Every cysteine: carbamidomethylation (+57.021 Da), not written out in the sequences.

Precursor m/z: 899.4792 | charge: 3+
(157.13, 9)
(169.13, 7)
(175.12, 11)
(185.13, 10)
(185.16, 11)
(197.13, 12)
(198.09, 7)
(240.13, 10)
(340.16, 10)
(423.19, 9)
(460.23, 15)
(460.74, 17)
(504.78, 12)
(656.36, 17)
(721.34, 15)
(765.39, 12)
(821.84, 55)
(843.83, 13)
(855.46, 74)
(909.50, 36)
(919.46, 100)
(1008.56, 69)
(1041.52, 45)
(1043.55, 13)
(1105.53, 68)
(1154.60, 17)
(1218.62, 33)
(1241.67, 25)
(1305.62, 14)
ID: LVEKGEPVGVIAAQSIGEPGTQLTM(+15.99)R (high)
Modifications: oxidation on M25
Theoretical neutral mass: 2695.4215 Da
Explained intensity: 75%
Precursor neutral mass: 2695.416 Da
Order not shown by the fragments: L1-E6, P7-G9, I11-Q14, G17-E18, P19-G20, T21-L23, T24-M25
Annotation: int. IA-CO 157.13; int. PV-CO 169.13; y1 175.12; int. IA 185.13; a2 185.16; int. PV 197.13; y3 423.19; y8(2+) 460.23; b10(2+) 504.78; b6 656.36; y6 765.39; y8-CH4SO 855.46; b9 909.50; y8 919.46; b10 1008.56; y10-CH4SO 1041.52; y10 1105.53; y11 1218.62; y12 1305.62

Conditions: This sample is of Nitrospira marina Nb-295 origin. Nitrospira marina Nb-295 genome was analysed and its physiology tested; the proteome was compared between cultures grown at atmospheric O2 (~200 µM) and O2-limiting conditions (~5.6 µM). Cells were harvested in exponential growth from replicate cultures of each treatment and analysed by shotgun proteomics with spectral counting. Proteolysis was carried out with trypsin. These spectra were measured on Q Exactive.